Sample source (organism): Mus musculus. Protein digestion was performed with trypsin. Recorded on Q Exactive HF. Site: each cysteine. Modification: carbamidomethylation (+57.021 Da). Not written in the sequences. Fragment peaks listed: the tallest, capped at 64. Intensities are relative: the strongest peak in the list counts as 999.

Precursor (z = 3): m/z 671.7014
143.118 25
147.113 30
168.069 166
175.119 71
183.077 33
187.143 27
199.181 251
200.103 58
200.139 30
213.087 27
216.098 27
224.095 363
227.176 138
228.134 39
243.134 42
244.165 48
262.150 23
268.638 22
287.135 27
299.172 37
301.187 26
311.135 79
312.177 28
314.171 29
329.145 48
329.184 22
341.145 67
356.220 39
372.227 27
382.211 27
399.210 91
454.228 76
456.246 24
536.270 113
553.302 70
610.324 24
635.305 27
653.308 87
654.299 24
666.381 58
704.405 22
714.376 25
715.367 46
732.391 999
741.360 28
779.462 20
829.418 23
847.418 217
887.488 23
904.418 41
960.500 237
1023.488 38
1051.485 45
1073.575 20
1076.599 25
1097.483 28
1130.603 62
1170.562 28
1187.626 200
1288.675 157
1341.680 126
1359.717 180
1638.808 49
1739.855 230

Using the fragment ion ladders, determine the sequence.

The precursor's neutral mass is 2012.082 Da, given m/z 671.7014 and charge 3+.

y ions, from the C-terminus, starting at water plus a proton (19.018):
y1 175.119: +156.101 = R
y2 312.177: +137.058 = H
y3 399.210: +87.033 = S
y4 536.270: +137.060 = H
y6 732.391: +196.121 = possibly P + V (order not shown)
y7 847.418: +115.027 = D
y8 960.500: +113.082 = L/I
y10 1130.603: +170.103 = possibly A + V, or G + L/I (order not shown)
y11 1187.626: +57.023 = G
y12 1288.675: +101.049 = T
y13 1359.717: +71.042 = A
From the final y ion to the whole peptide (MH+): 653.37 = a gap, not read here

b ladder, read from the N-terminal end, beginning with a proton (1.007):
b2 227.176: +226.169 = tentatively L/I + L/I
b3 356.220: +129.044 = E

Between the cleavages of b 356.220 and y 1359.717, by the precursor mass: 298.16 = a gap, not read here

Reading, N- to C-terminus: [226.169]E[298.16]ATG[170.103]LD[196.121]HSHR (unresolved stretches are given as masses). Each L may be isoleucine.

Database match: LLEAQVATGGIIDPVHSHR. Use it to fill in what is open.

226.169 = LL (calculated 226.168)
298.16 = AQV (calculated 298.164)
170.103 = GI (calculated 170.106)
196.121 = PV (calculated 196.121)
The peptide's calculated mass is 2012.080 Da.

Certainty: confident
Fragment ions: 175.119 = y1, 199.181 = a2, 200.103 = internal AQ, 200.139 = internal QV-CO, 213.087 = internal DP, 216.098 = internal TGG, 227.176 = b2, 228.134 = internal QV, 243.134 = internal LE, 268.638 = y4++, 287.135 = internal ATGG, 299.172 = internal AQV, 311.135 = internal EAQ-H2O, 312.177 = y2, 314.171 = internal LEA, 329.145 = internal EAQ, 329.184 = internal VATG, 356.220 = b3, 399.210 = y3, 536.270 = y4, 553.302 = y16+++, 714.376 = y6-H2O, 715.367 = y6-NH3, 732.391 = y6, 847.418 = y7, 960.500 = y8, 1130.603 = y10, 1187.626 = y11, 1288.675 = y12, 1359.717 = y13